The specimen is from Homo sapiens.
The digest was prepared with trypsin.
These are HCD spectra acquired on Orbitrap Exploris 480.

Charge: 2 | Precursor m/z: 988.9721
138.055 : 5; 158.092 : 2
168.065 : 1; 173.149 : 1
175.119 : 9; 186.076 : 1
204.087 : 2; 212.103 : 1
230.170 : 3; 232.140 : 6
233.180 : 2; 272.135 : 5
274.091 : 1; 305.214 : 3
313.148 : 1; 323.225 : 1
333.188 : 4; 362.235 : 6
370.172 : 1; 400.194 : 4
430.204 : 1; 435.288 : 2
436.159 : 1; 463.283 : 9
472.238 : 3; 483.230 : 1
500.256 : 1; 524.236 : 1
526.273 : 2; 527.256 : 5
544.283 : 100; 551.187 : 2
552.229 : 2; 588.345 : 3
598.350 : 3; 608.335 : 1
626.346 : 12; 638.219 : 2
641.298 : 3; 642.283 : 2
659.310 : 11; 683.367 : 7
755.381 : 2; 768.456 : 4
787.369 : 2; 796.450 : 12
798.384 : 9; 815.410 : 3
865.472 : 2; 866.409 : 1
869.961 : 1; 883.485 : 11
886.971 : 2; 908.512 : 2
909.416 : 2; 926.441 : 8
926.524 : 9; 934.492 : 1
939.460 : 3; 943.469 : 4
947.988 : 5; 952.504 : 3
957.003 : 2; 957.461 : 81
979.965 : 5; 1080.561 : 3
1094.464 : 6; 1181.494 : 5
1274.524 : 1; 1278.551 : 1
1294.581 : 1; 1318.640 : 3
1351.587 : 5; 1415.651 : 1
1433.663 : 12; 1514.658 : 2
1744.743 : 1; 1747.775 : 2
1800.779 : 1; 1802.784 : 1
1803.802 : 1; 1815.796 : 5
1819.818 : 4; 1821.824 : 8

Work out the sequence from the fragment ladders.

Precursor m/z 988.9721, charge 2+, neutral mass 1975.930 Da.

y series, C-terminal residue first, counted from water plus a proton (19.018):
y1 175.119: +156.101 = R
y2 232.140: +57.021 = G
y3 333.188: +101.048 = T
y5 544.283: +211.095 = a gap (could be N + P, in either order)
y6 659.310: +115.027 = D
y7 815.410: +156.100 = R
y8 943.469: +128.059 = Q
y9 1094.464: +150.995 = C(+47.98)
y10 1181.494: +87.030 = S
y11 1294.581: +113.087 = L/I
y13 1514.658: +220.077 = a gap (could be G + Y, in either order)
What is left from the last y ion to MH+: 462.28 = a gap (could be A + S, or G + T, after taking off the terminal +304.21, in either order)

The b ladder begins at 1.007 (a proton) and is read from the N-terminus:
b1 362.235: +361.228 = G with the terminal +304.21
b2 463.283: +101.048 = T
b3 626.346: +163.063 = Y
b4 683.367: +57.021 = G
b5 796.450: +113.083 = L/I
b6 883.485: +87.035 = S
b ion 1318.640: +435.155 = a gap, not read here
b ion 1433.663: +115.023 = D

These singly charged ions give only part of the sequence: (tmtpro)-GTYGLSC(triox)QRD[211.095 Da]TGR. Leu and Ile weigh the same, so both are written L.

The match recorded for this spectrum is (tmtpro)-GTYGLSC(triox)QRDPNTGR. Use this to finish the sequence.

PN accounts for the 211.095 gap (calc. 211.096).
Total: 1975.934 Da calculated, 1975.930 Da from the precursor.

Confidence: fairly confident, 90%
Assigned peaks: 175.119 is y1, 232.140 is y2, 333.188 is y3, 544.283 is y5, 659.310 is y6, 815.410 is y7, 943.469 is y8, 472.238 is y8 2+, 1094.464 is y9, 1181.494 is y10, 1294.581 is y11, 1514.658 is y13, 362.235 is b1, 463.283 is b2, 626.346 is b3, 683.367 is b4, 796.450 is b5, 883.485 is b6, 1318.640 is b9, 1433.663 is b10, 158.092 is y1-NH3, 430.204 is y4-NH3, 526.273 is y5-H2O, 527.256 is y5-NH3, 641.298 is y6-H2O, 642.283 is y6-NH3, 798.384 is y7-NH3, 926.441 is y8-NH3, 608.335 is b3-H2O, 865.472 is b6-H2O, 1415.651 is b10-H2O, 435.288 is a2, 598.350 is a3, 768.456 is a5, 979.965 is precursor-H2O 2+, 212.103 is internal PN, 272.135 is internal RD, 313.148 is internal PNT, 370.172 is internal PNTG, 400.194 is internal QRD, 436.159 is internal C(triox)QR, 483.230 is internal RDPN, 551.187 is internal C(triox)QRD, 305.214 is cleaved tag